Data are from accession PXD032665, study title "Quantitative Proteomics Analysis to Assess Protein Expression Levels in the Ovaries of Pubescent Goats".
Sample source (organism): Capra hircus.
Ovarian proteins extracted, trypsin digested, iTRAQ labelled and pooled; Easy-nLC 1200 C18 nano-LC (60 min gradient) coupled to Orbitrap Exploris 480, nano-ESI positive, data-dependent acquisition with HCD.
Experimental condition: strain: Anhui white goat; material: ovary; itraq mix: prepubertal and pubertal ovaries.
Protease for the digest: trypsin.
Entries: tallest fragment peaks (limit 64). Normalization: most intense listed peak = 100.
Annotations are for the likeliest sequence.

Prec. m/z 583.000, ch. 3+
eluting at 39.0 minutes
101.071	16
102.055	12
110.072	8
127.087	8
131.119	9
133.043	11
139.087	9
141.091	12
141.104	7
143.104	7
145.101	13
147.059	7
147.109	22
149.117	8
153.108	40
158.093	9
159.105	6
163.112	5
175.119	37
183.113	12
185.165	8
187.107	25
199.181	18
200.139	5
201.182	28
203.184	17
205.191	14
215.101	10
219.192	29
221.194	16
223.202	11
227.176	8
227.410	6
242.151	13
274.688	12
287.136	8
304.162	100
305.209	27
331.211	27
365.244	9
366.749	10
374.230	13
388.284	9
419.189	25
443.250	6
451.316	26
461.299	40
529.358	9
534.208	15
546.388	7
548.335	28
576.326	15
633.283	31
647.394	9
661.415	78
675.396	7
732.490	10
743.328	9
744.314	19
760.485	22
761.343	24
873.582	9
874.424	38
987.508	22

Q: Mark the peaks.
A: y1+ +R (175.12), y2+ +E (304.16), y3+ +D (419.19), y4+ +D (534.21), y5+ +V (633.28), y6+ +Q (761.34), y7+ +L (874.42), y8+ +L (987.51), b2+ +LK[+304.2054] (546.39), b3+ +D (661.42), b3++ (331.21), b4+ +V (760.49), b5+ +L (873.58), y1-NH3+ (158.09), y2-NH3+ (287.14), y6-H2O+ (743.33), y6-NH3+ (744.31), b2-NH3+ (529.36), a4+ (732.49), internal-DV-CO (187.11), internal-LL-CO (199.18), internal-DV (215.10), internal-LL (227.18), internal-LQ (242.15), internal-K[+304.2054]D (548.34), immonium Q (101.07), immonium E (102.06), tag ion (305.21)

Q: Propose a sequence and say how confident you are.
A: LK[+304.2054]DVLLQVDDER (prob. 99%)